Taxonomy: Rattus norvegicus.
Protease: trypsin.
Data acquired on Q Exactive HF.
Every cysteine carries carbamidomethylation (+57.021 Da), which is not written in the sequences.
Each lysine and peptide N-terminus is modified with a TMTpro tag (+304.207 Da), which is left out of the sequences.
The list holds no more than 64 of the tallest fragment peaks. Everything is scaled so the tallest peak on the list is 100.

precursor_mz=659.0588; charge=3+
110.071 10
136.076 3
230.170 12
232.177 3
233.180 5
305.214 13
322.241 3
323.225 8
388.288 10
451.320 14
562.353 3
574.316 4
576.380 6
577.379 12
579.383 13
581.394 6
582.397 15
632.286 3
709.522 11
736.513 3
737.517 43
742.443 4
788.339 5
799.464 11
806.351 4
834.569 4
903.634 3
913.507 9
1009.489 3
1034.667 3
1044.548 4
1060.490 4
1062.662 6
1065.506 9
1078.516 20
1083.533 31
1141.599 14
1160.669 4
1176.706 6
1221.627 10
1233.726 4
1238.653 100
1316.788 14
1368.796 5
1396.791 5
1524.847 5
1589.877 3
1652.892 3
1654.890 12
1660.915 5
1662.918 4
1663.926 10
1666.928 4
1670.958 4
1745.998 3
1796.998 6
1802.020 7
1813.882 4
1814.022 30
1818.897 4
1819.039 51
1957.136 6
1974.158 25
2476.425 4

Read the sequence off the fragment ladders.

The precursor sits at m/z 659.0588 with charge 3+, so the neutral mass is 1974.155 Da.

y series, C-terminal end first, starting from the mass of water plus a proton (19.018):
y1 451.320: +432.302 = K(+304.21)
y2 579.383: +128.063 = Q
y3 742.443: +163.060 = Y
y4 799.464: +57.021 = G
y5 913.507: +114.043 = N
y6 1044.548: +131.041 = M
y7 1141.599: +97.051 = P
y8 1238.653: +97.054 = P
MH+ exceeds the last y ion by 736.51, corresponding to K(+304.21) with the terminal +304.21

b series, N-terminal residue first, counted from a proton (1.007):
b1 737.517: +736.510 = K(+304.21) with the terminal +304.21
b2 834.569: +97.052 = P
b4 1062.662: +228.093 = possibly D + L/I, or E + V, or M + P, or N + N
b5 1176.706: +114.044 = N
b6 1233.726: +57.020 = G
b7 1396.791: +163.065 = Y
b8 1524.847: +128.056 = Q
From the last b ion to the whole peptide (MH+ - H2O): 432.30 = K(+304.21)

The matched peptide is KPPMNGYQK, calculated mass 1974.154 Da.

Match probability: 99%
Ions assigned:
- 451.320: y1
- 579.383: y2
- 742.443: y3
- 799.464: y4
- 913.507: y5
- 1044.548: y6
- 1141.599: y7
- 1238.653: y8
- 737.517: b1
- 834.569: b2
- 1062.662: b4
- 1176.706: b5
- 1233.726: b6
- 1396.791: b7
- 1524.847: b8
- 562.353: y2-NH3
- 1221.627: y8-NH3
- 709.522: a1
- 903.634: a3
- 1034.667: a4
- 1368.796: a7
- 136.076: Y immonium
- 305.214: tag ion